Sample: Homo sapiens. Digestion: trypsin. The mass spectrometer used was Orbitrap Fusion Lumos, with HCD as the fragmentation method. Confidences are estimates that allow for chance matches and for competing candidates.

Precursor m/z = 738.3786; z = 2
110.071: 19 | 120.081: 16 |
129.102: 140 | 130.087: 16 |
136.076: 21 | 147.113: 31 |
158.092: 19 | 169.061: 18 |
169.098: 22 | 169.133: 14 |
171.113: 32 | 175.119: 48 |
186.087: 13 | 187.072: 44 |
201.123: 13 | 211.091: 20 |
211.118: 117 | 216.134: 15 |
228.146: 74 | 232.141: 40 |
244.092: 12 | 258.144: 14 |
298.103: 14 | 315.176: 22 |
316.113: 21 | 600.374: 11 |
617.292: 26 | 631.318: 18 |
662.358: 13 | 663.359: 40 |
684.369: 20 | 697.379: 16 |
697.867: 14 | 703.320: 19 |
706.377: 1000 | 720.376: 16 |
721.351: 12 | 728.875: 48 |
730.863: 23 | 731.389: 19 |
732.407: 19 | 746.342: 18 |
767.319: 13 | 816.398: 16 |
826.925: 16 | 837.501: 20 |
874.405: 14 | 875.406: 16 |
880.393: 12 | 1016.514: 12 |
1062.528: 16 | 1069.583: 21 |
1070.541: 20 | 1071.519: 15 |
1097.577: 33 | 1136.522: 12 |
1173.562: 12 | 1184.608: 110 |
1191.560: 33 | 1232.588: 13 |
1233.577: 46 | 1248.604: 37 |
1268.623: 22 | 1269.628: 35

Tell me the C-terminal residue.
The residue is arginine (R).

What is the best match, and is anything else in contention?
ARPATVLGAMEM[+15.9949]GR (90%); alternatively ARPATVLGAM[+15.9949]EMGR (5%)
Localization is not certain.

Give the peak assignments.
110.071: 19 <?> | 120.081: 16 <?> |
129.102: 140 <?> | 130.087: 16 <?> |
136.076: 21 <?> | 147.113: 31 <?> |
158.092: 19 <y1-17> | 169.061: 18 <?> |
169.098: 22 <?> | 169.133: 14 <?> |
171.113: 32 <?> | 175.119: 48 <y1> |
186.087: 13 <?> | 187.072: 44 <?> |
201.123: 13 <?> | 211.091: 20 <?> |
211.118: 117 <b2-17> | 216.134: 15 <?> |
228.146: 74 <b2> | 232.141: 40 <y2> |
244.092: 12 <?> | 258.144: 14 <?> |
298.103: 14 <?> | 315.176: 22 <y3-64> |
316.113: 21 <?> | 600.374: 11 <?> |
617.292: 26 <?> | 631.318: 18 <?> |
662.358: 13 <?> | 663.359: 40 <?> |
684.369: 20 <?> | 697.379: 16 <?> |
697.867: 14 <?> | 703.320: 19 <y7-64> |
706.377: 1000 <precursor-64^2> | 720.376: 16 <?> |
721.351: 12 <?> | 728.875: 48 <?> |
730.863: 23 <?> | 731.389: 19 <?> |
732.407: 19 <?> | 746.342: 18 <?> |
767.319: 13 <y7> | 816.398: 16 <y8-64> |
826.925: 16 <?> | 837.501: 20 <b9> |
874.405: 14 <?> | 875.406: 16 <?> |
880.393: 12 <?> | 1016.514: 12 <y10-64> |
1062.528: 16 <?> | 1069.583: 21 <a11> |
1070.541: 20 <?> | 1071.519: 15 <?> |
1097.577: 33 <b11> | 1136.522: 12 <?> |
1173.562: 12 <?> | 1184.608: 110 <y12-64> |
1191.560: 33 <?> | 1232.588: 13 <?> |
1233.577: 46 <?> | 1248.604: 37 <y12> |
1268.623: 22 <?> | 1269.628: 35 <?>

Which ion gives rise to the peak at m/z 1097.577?
m/z 1097.577 is labelled b11, which refers to the first 11 residues (ARPATVLGAME), charge 1+.

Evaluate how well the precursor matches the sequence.
The deviation from the calculated m/z of 738.3765 is +2.8 ppm.

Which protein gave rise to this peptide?
Aldo-keto reductase family 7 member A3 (AKR7A3, O95154), residues 8 to 21; number of other genes with the same peptide: 1.

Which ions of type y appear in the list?
y1, y2, y7 and y12.